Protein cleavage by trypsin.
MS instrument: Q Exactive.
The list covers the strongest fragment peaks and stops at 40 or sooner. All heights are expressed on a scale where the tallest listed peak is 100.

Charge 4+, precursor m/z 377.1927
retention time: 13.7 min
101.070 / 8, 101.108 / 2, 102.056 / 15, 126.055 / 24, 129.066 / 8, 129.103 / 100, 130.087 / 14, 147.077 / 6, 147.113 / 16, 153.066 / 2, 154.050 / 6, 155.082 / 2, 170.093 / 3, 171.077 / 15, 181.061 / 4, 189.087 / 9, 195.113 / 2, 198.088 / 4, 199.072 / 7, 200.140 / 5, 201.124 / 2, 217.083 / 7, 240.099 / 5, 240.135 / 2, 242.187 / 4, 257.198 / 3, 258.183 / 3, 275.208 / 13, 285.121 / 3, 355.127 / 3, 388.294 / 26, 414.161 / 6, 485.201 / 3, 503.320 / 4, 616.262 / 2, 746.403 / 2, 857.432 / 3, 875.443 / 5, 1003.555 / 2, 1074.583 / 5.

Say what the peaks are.
147.113 -> y_1 +K, 275.208 -> y_2 +K, 388.294 -> y_3 +L, 503.320 -> y_4 +D, 746.403 -> y_6 +QD, 875.443 -> y_7 +E, 1003.555 -> y_8 +K, 1074.583 -> y_9 +A, 129.103 -> y_1-H2O, 130.087 -> y_1-NH3, 257.198 -> y_2-H2O, 258.183 -> y_2-NH3, 857.432 -> y_7-H2O, 198.088 -> b_2-H2O, 199.072 -> b_2-NH3, 285.121 -> b_3-H2O, 414.161 -> b_4-H2O, 485.201 -> b_5-H2O, 101.070 -> a_1, 101.108 -> immonium K, 102.056 -> immonium E

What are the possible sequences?
QSSEAKEQDDLKK
Est. probability: 99%

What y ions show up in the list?
y1, y2, y3, y4, y6, y7, y8 and y9.

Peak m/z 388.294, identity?
It is y_3 at m/z 388.294: the last 3 residues (LKK), charge 1+.

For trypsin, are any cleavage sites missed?
2 in total, after K6 and K12.

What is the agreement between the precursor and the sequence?
Theoretical m/z = 377.1915, thus error = +3.2 ppm.